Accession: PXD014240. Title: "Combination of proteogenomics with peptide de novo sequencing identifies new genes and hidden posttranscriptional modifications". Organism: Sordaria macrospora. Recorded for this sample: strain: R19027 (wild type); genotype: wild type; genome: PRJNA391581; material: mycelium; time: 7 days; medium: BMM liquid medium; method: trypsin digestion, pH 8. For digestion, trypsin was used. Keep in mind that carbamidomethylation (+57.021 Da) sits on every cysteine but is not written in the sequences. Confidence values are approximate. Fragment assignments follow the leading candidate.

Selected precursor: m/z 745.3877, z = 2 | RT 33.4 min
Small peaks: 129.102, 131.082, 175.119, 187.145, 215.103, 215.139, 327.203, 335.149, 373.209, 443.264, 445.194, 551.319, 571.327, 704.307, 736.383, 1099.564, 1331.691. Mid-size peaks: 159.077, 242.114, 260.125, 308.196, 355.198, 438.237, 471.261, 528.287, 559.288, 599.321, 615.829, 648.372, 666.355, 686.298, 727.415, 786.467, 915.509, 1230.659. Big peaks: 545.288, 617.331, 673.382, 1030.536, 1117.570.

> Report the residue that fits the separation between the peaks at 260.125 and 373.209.
They sit 113.084 apart, and that matches leucine or isoleucine (L/I) (residue mass 113.084).

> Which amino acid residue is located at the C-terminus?
Residue: arginine (R).

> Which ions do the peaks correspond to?
y1 +R = 175.119, y2 +C = 335.149, y4 +PI = 545.288, y5 +K = 673.382, y6 +I = 786.467, y7 +E = 915.509, y8 +D = 1030.536, y9 +S = 1117.570, y9^2+ = 559.288, y10 +L = 1230.659, y10^2+ = 615.829, y11 +T = 1331.691, y11^2+ = 666.355, b2 +SA = 159.077, b3 +T = 260.125, b4 +L = 373.209, b7 +SDE = 704.307, y9-H2O = 1099.564, b3-H2O = 242.114, b4-H2O = 355.198, b7-H2O = 686.298, a2 = 131.082, precursor-H2O^2+ = 736.383, internal TL-CO = 187.145, internal TL = 215.139, internal LSDE = 445.194

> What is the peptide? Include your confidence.
SATLSDEIKPICR (very high, 99%)